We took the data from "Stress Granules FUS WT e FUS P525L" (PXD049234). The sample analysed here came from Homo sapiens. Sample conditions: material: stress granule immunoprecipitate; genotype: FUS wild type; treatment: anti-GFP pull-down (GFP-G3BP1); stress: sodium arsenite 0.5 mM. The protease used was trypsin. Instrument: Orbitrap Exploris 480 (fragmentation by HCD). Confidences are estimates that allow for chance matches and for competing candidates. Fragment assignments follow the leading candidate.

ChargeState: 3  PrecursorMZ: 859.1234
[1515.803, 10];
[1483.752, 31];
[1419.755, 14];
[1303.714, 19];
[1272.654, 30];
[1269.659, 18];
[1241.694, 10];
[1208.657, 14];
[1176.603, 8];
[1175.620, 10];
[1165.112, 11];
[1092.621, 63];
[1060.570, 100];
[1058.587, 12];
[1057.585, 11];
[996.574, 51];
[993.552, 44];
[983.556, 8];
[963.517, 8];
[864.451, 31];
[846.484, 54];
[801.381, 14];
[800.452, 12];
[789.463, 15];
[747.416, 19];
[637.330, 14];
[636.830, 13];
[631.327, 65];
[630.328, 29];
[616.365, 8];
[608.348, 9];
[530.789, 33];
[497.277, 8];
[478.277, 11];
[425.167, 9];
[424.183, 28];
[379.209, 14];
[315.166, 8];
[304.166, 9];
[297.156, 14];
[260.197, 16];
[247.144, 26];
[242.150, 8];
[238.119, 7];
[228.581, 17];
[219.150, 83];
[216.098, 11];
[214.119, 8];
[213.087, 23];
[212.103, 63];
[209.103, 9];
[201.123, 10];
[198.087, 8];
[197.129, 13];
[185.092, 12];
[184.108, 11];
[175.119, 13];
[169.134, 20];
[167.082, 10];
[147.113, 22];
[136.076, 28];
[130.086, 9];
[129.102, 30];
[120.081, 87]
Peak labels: 147.113: y1+, 260.197: y2+, 616.365: y5+, 864.451: y7+, 963.517: y8+, 1060.570: y9+, 530.789: y9++, 1272.654: y11+, 636.830: y11++, 1483.752: y13+, 1165.112: y22++, 247.144: b2+, 304.166: b3+, 993.552: b10+, 497.277: b10++, 1092.621: b11+, 1303.714: b13+, 1515.803: b15+, 129.102: y1-H2O+, 130.086: y1-NH3+, 800.452: y7-CH4SO+, 996.574: y9-CH4SO+, 1208.657: y11-CH4SO+, 1419.755: y13-CH4SO+, 219.150: a2+, 169.134: int. VP-CO, 184.108: int. PN-CO, 185.092: int. PD-CO, 197.129: int. VP, 201.123: int. VT, 209.103: int. AH, 212.103: int. PN, 213.087: int. PD, 242.150: int. LQ, 379.209: int. VAHA, 424.183: int. PNPD, 120.081: imm. F, 637.330: y11++ iso1
Rank 1: VFGPTIVAHAVPNPDPVTM(ox)LQDIK
Match confidence: 0.99
Alternatives: nothing close
Modifications: oxidation on M19
Formula: C117H187N29O34S
Backbone bonds with an ion: 11 of 23
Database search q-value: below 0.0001
Protein match: Rac GTPase-activating protein 1 (RACGAP1, Q9H0H5)
Species: Homo sapiens
Neutral mass: 2574.348 Da
Stretches of unproven order: V1-F2, P4-A10, P12-N13, P14-D15, T18-M19, L20-D22